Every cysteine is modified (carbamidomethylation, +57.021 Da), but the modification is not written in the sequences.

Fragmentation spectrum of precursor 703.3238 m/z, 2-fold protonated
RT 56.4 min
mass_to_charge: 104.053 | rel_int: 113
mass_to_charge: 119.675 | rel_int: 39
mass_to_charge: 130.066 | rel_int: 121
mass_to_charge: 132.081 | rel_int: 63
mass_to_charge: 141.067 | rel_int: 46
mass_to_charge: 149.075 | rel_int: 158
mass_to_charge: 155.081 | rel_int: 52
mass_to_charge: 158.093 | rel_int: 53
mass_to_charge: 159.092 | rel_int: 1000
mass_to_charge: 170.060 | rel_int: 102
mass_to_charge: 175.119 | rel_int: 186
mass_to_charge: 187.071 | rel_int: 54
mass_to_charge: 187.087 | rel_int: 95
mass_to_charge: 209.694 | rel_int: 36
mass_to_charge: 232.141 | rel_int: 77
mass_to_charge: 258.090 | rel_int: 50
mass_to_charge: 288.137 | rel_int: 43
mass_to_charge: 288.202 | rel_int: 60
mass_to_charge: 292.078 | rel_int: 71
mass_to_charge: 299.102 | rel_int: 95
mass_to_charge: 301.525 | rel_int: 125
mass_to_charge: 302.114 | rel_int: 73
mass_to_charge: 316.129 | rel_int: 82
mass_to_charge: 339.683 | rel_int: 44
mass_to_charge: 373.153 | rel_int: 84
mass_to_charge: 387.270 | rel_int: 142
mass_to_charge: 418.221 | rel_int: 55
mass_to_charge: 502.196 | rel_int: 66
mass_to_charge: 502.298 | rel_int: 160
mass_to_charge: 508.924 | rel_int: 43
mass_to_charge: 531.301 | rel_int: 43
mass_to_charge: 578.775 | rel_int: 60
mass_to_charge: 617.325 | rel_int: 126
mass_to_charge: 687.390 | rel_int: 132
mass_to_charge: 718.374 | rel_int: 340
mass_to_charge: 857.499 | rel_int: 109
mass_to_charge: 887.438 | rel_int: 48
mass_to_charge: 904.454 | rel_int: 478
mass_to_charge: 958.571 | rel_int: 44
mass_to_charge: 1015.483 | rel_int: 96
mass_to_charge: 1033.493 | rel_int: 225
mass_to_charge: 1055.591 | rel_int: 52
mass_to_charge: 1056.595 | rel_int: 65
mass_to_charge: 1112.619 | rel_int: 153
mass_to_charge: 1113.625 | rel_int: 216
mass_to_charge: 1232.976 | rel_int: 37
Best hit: ADWEWTDDVLR (0.99)
Formula: C63H88N16O21
Intensity explained: 58%
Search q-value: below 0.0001
Neutral mass: 1404.633 Da
Residues whose order the peaks leave open: A1-D2
Annotated peaks:
* 158.093 = y1-NH3
* 159.092 = imm. W
* 175.119 = y1
* 187.071 = b2
* 288.202 = y2
* 302.114 = int. DW
* 316.129 = int. WE
* 373.153 = b3
* 387.270 = y3
* 502.196 = b4
* 502.298 = y4
* 617.325 = y5
* 718.374 = y6
* 887.438 = y7-NH3
* 904.454 = y7
* 1015.483 = y8-H2O
* 1033.493 = y8
Probable second peptide in the scan: MCGPTGIGVLWGR, charge 2, m/z 702.35; its peaks: y2 232.141, b2 292.078, y3 418.221, y4 531.301, y6 687.390, y8 857.499, y11 1112.619

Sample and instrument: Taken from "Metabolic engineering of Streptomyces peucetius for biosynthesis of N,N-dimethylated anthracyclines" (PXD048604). The sample material stems from Streptomyces peucetius subsp. caesius. Biomass lysed in SDS buffer, chloroform-methanol precipitation, RapiGest, DTT/iodoacetamide, trypsin digestion, StageTip C18 desalting; nanoLC (HSS T3 C18) on Q Exactive HF, positive DDA, MaxQuant LFQ. Digested with trypsin. The instrument was Q Exactive HF, and the fragmentation method was HCD.